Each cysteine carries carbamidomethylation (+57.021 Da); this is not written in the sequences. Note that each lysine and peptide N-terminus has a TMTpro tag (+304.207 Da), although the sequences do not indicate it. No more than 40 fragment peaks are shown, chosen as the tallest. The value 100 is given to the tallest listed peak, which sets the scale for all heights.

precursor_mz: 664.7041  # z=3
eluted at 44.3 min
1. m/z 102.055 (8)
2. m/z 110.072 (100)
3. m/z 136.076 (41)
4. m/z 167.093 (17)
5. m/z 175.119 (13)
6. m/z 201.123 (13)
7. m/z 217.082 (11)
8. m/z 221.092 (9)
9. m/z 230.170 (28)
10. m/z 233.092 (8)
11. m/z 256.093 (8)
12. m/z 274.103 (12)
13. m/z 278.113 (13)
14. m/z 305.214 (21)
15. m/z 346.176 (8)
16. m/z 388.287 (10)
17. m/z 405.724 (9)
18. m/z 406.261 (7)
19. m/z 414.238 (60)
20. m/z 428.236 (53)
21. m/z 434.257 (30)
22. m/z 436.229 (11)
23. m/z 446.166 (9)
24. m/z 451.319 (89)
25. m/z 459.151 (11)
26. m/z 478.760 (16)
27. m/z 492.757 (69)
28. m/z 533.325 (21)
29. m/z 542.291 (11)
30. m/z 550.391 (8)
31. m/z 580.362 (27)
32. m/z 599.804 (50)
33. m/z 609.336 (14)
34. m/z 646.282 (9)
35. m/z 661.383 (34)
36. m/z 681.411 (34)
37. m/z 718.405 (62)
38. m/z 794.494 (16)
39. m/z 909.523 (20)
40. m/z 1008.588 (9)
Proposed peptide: EVQGHEVDLTEK
Estimated confidence: secure, 99%
Molecular formula: C74[13C]14H144N18[15N]4O29
Calculated monoisotopic mass: 1991.0821 Da
Intensity explained: 66%
Bond coverage: 11 of 11
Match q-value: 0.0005
Residues whose order the peaks leave open: none
Annotated peaks:
102.055 immonium E
110.072 immonium H
305.214 tag ion
406.261 a1
428.236 b5^2
434.257 b1
451.319 y1
492.757 b6^2
533.325 b2
542.291 b7^2
580.362 y2
599.804 b8^2
661.383 b3
681.411 y3
718.405 b4
794.494 y4
909.523 y5
1008.588 y6

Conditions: Origin (species): Arabidopsis thaliana. Recorded for this sample: material: seedlings; medium: MS solid medium. Digestion protease: trypsin. Acquired on Q Exactive HF with HCD.